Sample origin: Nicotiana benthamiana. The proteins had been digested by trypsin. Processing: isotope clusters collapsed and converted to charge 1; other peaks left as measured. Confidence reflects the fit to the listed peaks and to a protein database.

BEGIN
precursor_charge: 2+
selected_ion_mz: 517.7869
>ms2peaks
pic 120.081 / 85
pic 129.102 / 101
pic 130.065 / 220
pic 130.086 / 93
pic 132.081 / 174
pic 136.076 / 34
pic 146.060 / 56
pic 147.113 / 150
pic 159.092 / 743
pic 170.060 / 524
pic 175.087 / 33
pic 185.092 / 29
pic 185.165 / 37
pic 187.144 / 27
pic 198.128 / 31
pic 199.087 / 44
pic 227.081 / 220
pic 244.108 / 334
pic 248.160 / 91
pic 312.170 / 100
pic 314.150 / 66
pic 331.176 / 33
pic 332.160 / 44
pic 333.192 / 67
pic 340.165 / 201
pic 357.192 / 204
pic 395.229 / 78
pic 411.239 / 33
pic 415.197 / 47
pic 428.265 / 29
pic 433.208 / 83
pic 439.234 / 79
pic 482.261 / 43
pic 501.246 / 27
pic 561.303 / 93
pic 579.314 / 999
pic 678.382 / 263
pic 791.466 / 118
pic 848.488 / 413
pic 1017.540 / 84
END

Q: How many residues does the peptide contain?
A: Residues: 9.

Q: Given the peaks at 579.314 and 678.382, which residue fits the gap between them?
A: The gap amounts to 99.068; the matching residue is valine (V) at residue mass 99.068.

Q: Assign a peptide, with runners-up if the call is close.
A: WGLVPSFTK
Match probability: 99%

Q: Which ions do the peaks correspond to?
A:
Imm-F: 120.081
y1-H2O: 129.102
y1-NH3: 130.086
y1: 147.113
Imm-W: 159.092
int. PS: 185.092
b2: 244.108
y2: 248.160
int. PSF-H2O: 314.150
int. PSF: 332.160
b3: 357.192
y3: 395.229
int. PSFT: 433.208
y4: 482.261
y5-H2O: 561.303
y5: 579.314
y6: 678.382
y7: 791.466
y8: 848.488

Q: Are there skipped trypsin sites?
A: There are none.

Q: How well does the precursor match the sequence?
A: Calculated m/z: 517.7871; error: -0.4 ppm.